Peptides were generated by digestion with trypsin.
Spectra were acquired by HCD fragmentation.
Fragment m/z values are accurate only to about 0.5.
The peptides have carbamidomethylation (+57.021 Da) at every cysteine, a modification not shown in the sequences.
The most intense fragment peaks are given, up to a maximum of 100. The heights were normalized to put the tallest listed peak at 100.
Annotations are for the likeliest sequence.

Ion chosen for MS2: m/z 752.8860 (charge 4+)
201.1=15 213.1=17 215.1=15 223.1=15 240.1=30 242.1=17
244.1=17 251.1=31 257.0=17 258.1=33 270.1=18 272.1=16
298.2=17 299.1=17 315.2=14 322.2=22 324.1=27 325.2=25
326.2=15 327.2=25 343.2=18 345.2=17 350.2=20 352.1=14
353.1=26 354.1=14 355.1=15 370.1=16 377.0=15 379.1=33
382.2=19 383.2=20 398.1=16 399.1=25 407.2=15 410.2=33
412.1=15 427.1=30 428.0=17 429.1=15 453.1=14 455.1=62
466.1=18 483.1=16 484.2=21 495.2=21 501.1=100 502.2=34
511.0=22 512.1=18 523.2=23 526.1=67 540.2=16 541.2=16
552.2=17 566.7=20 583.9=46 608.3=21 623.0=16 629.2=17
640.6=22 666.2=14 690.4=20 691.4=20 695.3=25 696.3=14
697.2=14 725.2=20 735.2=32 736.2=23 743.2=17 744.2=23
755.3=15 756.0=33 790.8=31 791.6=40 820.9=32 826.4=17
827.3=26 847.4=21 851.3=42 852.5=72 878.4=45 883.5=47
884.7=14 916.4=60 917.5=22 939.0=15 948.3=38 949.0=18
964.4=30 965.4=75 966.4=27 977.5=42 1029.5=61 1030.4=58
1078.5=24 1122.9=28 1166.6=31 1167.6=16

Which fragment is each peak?
501.1 y5; 251.1 y5 2+; 629.2 y6; 916.4 y9; 1029.5 y10; 1166.6 y11; 583.9 y11 2+; 755.3 y14 2+; 790.8 y15 2+; 826.4 y16 2+; 883.5 y17 2+; 948.3 y18 2+; 851.3 y23 3+; 258.1 b3; 353.1 b4-H2O; 343.2 a4; 502.2 y5 13C; 917.5 y9 13C; 1167.6 y11 13C

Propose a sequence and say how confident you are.
IGSISGSYWYENAAETIHISSLKPGTAR
Conf.: very high

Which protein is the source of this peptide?
Uncharacterized protein YbbA (ybbA, P55192), residues 148 to 175.

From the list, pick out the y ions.
y5, y6, y9, y10, y11, y14, y15, y16, y17, y18 and y23.

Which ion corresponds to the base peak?
What appears at m/z 501.1 is y5, namely the last 5 residues (PGTAR), charge 1+.